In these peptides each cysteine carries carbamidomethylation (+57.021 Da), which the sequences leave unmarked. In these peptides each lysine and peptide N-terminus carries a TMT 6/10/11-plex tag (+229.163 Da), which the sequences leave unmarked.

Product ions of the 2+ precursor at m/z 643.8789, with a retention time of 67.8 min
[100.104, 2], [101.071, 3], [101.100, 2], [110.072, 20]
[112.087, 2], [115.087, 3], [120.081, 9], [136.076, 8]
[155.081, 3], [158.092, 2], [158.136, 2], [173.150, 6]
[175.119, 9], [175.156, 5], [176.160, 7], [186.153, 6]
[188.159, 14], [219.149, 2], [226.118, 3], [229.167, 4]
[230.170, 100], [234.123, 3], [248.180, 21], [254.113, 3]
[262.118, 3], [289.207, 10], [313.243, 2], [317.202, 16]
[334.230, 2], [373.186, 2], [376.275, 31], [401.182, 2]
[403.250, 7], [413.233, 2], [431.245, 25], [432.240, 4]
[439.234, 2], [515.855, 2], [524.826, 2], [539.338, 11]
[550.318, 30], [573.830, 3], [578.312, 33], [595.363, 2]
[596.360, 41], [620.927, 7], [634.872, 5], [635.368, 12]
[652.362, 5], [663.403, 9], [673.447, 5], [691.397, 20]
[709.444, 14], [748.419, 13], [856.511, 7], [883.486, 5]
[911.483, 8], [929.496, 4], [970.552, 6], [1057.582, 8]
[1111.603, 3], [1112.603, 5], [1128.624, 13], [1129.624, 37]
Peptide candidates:
1. SNFIGYK: 0.99
Chemical formula: C55[13C]8H97N11[15N]2O15
Precursor mass error: -0.3 ppm
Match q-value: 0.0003
Protein match: Complement component 5 (C5, A0A0F6QMJ3)
Position in protein: 235-241
Organism: Bos taurus
Stretches of unproven order: none
What each peak is: 120.081 is immonium F | 136.076 is immonium Y | 230.170 is cleaved tag | 234.123 is internal NF-28 | 262.118 is internal NF | 289.207 is a1 | 317.202 is b1 | 376.275 is y1 | 403.250 is a2 | 413.233 is b2-18 | 431.245 is b2 | 539.338 is y2 | 550.318 is a3 | 578.312 is b3 | 596.360 is y3 | 634.872 is parent-18^2+ | 635.368 is parent-17^2+ | 663.403 is a4 | 691.397 is b4 | 709.444 is y4 | 748.419 is b5 | 856.511 is y5 | 883.486 is a6 | 911.483 is b6 | 970.552 is y6

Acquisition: Biological source: Bos taurus. Sample conditions: material: serum. The proteins were cleaved with trypsin. Acquired on Q Exactive.